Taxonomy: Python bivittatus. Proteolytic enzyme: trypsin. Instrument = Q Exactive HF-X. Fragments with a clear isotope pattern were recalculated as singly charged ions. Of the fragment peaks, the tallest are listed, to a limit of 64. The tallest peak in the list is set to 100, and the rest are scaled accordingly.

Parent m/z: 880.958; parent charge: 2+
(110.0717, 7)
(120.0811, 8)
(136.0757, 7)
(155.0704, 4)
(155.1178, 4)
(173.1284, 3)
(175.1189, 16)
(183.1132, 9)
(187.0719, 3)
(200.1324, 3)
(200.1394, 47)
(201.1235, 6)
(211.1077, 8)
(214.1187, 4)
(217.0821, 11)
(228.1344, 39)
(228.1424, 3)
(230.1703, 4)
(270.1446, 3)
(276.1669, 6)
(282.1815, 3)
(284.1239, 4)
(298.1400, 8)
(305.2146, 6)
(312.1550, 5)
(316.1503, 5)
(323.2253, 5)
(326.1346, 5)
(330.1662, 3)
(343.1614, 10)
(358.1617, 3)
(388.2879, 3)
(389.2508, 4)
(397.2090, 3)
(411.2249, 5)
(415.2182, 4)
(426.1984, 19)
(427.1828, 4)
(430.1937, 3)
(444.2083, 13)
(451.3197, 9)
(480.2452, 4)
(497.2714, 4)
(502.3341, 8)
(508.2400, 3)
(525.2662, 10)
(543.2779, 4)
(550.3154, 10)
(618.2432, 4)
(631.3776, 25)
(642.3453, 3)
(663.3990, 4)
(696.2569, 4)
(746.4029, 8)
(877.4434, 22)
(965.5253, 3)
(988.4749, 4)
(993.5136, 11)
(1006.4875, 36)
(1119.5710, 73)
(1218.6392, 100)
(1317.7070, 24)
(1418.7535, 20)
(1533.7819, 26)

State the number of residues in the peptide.
It contains 15 residues.

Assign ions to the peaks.
int TV-CO at 173.1284; y1 at 175.1189; int TV-H2O at 183.1132; a2 at 200.1394; int TV at 201.1235; b2-NH3 at 211.1077; int DT at 217.0821; b2 at 228.1344; y2 at 276.1669; int DTV-H2O at 298.1400; int LDT-H2O at 312.1550; int DTV at 316.1503; b3-NH3 at 326.1346; int LDT at 330.1662; b3 at 343.1614; int DEL at 358.1617; y3 at 389.2508; int DTVV at 415.2182; b4-H2O at 426.1984; b4-NH3 at 427.1828; b4 at 444.2083; y4 at 502.3341; b5-H2O at 525.2662; b5 at 543.2779; y5 at 631.3776; b6 at 642.3453; y6 at 746.4029; y7 at 877.4434; y8-H2O at 988.4749; y8 at 1006.4875; y9 at 1119.5710; y10 at 1218.6392; y11 at 1317.7070; y12 at 1418.7535; y13 at 1533.7819

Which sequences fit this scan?
NLDTVVIEMDELLTR
Probability correct: 99%

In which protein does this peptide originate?
Laminin subunit alpha-2 (LAMA2, A0A9F5ICV6), residues 1098 to 1112.

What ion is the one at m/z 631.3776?
The peak at m/z 631.3776 comes from y5, that is, the last 5 residues (ELLTR), charge 1+.